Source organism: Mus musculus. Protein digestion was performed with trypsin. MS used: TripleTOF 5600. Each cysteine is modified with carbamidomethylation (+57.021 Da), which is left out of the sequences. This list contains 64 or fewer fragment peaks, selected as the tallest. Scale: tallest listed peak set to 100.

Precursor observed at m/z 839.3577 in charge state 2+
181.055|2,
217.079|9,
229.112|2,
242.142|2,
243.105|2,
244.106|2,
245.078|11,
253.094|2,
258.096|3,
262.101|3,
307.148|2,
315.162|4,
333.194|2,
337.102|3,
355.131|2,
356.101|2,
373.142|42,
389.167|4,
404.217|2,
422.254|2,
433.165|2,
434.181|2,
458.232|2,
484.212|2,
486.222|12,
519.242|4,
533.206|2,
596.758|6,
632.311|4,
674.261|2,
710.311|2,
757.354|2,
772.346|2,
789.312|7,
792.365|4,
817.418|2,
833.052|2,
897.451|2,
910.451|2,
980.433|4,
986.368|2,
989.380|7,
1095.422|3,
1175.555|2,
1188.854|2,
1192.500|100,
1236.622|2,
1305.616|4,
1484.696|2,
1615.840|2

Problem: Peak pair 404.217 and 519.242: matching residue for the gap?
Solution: For a gap of 115.025, the match is aspartate (D), with residue mass 115.027.

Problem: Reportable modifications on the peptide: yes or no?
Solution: No modification to report.

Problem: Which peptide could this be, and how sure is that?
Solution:
1. DEQIPDGMCIDAEGK | 99%

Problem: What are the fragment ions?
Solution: 404.217 (y4); 519.242 (y5); 792.365 (y7); 980.433 (y9); 1192.500 (y11); 596.758 (y11++); 1305.616 (y12); 245.078 (b2); 373.142 (b3); 486.222 (b4); 315.162 (y3-H2O); 355.131 (b3-H2O); 217.079 (a2)